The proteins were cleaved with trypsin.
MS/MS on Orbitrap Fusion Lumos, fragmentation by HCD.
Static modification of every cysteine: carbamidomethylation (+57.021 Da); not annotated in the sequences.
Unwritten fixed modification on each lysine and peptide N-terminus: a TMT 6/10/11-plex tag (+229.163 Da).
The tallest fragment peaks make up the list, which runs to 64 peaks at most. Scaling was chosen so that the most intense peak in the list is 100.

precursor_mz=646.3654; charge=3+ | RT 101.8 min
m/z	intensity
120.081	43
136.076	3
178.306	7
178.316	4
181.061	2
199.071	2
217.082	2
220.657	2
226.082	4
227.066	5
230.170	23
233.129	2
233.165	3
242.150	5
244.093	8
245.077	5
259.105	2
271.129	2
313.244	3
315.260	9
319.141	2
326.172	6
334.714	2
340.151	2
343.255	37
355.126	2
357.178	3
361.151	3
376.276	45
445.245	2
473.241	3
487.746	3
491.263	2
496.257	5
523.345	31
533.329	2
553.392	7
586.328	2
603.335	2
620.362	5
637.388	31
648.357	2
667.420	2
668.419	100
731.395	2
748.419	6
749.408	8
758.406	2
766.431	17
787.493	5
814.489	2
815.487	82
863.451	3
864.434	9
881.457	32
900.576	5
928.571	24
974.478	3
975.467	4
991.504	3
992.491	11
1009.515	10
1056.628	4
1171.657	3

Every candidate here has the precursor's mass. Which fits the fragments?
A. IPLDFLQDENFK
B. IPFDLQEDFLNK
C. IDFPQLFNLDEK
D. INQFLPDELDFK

A fits best. Matching the b and y ions to the spectrum gives 13 for A, 4 for B, 2 for C and 4 for D.

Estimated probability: 0.99
Peak identities: {"668.419": "b4", "815.487": "b5", "376.276": "y1", "120.081": "Imm-F", "343.255": "b1", "881.457": "y5", "523.345": "y2", "637.388": "y3", "928.571": "b6", "230.170": "tag ion", "766.431": "y4", "992.491": "y6-NH3", "1009.515": "y6", "315.260": "a1", "864.434": "y5-NH3", "244.093": "QD internal", "553.392": "b3", "748.419": "y4-H2O", "326.172": "PLD internal", "620.362": "y3-NH3", "227.066": "DE-H2O internal", "242.150": "LQ internal", "787.493": "a5", "496.257": "y6-H2O²⁺", "245.077": "DE internal", "900.576": "a6", "1056.628": "b7", "863.451": "y5-H2O", "1171.657": "b8", "473.241": "PLDF internal", "357.178": "LQD internal", "991.504": "y6-H2O", "217.082": "DE-CO internal", "586.328": "PLDFL internal"}